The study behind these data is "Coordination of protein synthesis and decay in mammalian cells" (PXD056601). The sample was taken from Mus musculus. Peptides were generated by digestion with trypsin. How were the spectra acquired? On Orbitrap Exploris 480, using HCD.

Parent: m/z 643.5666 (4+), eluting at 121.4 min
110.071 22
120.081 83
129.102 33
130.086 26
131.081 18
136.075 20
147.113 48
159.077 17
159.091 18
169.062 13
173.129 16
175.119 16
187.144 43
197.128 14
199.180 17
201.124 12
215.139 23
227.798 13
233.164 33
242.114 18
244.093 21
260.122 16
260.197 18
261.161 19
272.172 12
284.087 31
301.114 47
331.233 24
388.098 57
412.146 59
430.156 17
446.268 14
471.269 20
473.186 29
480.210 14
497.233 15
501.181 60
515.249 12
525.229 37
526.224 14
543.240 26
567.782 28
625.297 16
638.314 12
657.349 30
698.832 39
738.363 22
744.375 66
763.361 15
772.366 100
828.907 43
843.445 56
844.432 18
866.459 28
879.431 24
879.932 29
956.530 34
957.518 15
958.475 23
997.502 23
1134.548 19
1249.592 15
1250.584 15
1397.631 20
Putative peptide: EGDQLLSATIFFDHMKYEDALK
P(correct): 99%
Elemental formula: C116H175N27O37S | Intensity explained: 65% | Bonds covered: 15 of 21 | Protein: AHNAK nucleoprotein 2 (Ahnak2, A0A7N9VR94) | Protein positions: 151-172 | Residues whose order the peaks leave open: E1-Q4, S7-A8, Y17-D19
Peak annotations: y1 at 147.11, y2 at 260.20, y3 at 331.23, y6 at 738.36, y7 at 866.46, y8 at 997.50, y9 at 1134.55, y9++ at 567.78, y10 at 1249.59, y10++ at 625.30, y11++ at 698.83, y12++ at 772.37, y12+++ at 515.25, y13++ at 828.91, y14++ at 879.43, y16++ at 958.48, b4 at 430.16, b5 at 543.24, y1-H2O at 129.10, y1-NH3 at 130.09, y12-H2O++ at 763.36, b2-H2O at 169.06, b3-H2O at 284.09, b4-H2O at 412.15, b5-H2O at 525.23, b6-H2O at 638.31, a2 at 159.08, internal-LS-CO at 173.13, internal-TI-CO at 187.14, internal-TI-H2O at 197.13, internal-LS at 201.12, internal-TI at 215.14, internal-SAT-H2O at 242.11, internal-DQ at 244.09, internal-SAT at 260.12, internal-GDQ at 301.11, immonium H at 110.07, immonium F at 120.08, immonium Y at 136.08, y14++ isotope at 879.93
Apparently also in the isolation window: FLTTTPNSLLVSWQAPR [z=3] - y1 at 175.12, b2 at 261.16, y2 at 272.17, y4 at 471.27, y5 at 657.35, y6 at 744.38, y7 at 843.45, y8 at 956.53